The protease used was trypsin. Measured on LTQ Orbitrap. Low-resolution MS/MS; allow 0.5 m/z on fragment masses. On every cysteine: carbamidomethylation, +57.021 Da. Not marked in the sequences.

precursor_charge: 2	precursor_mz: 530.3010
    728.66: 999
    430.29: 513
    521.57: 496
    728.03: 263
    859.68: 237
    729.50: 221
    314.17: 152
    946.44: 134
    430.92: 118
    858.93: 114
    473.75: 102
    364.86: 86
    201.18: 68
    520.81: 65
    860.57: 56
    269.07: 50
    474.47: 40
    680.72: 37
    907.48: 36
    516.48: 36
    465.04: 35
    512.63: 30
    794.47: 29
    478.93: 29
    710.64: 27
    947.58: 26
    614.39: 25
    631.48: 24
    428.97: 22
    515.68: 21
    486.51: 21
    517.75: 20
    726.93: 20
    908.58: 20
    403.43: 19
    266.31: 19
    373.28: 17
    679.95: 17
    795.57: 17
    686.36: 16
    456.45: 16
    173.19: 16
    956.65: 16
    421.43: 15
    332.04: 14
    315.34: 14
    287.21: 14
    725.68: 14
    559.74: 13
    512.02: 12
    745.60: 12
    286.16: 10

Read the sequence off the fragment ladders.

Precursor at m/z 530.3010 and 2+, hence neutral mass 1058.587 Da.

Take water plus a proton (19.018) as the start and read the y series from the C-terminus:
y? 516.48: +497.46 = an open gap
y? 631.48: +115.00 = D
y? 728.66: +97.18 = P
y? 859.68: +131.02 = M
y? 946.44: +86.76 = S
Intact peptide (MH+) less the final y ion: 113.15 = L/I

b ladder from the N-terminus, baseline proton = 1.007:
b2 201.18: +200.17 = a gap consistent with A + E, or L/I + S, or T + V
b? 794.47: +593.29 = an open gap
b? 907.48: +113.01 = L/I
Difference between MH+ less water and the last b ion: 134.10 = an open gap

The complement of y 516.48 lies 250.35 from b 794.47: a gap consistent with H + L/I, or S + Y

Combined: LSMPD(250.35 Da)L(134.10 Da). These steps give only the mass of each gap. Read L as L or I.

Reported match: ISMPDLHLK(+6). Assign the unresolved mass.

250.35: LH, 250.143 by calculation
134.10: K(+6), 134.115 by calculation
Calculated mass 1058.589 Da; observed 1058.587 Da.

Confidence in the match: almost certain
Assigned peaks: b2 201.18, b3-H2O 314.17, y6^2 364.86, y7^2 430.29, y8^2 473.75, y4 516.48, precursor-H2O^2 521.57, y5-NH3 614.39, y5 631.48, y6-H2O 710.64, y6 728.66, y6 iso1 729.50, b7 794.47, b7 iso1 795.57, y7 859.68, y7 iso1 860.57, b8 907.48, b8 iso1 908.58, y8 946.44, y8 iso1 947.58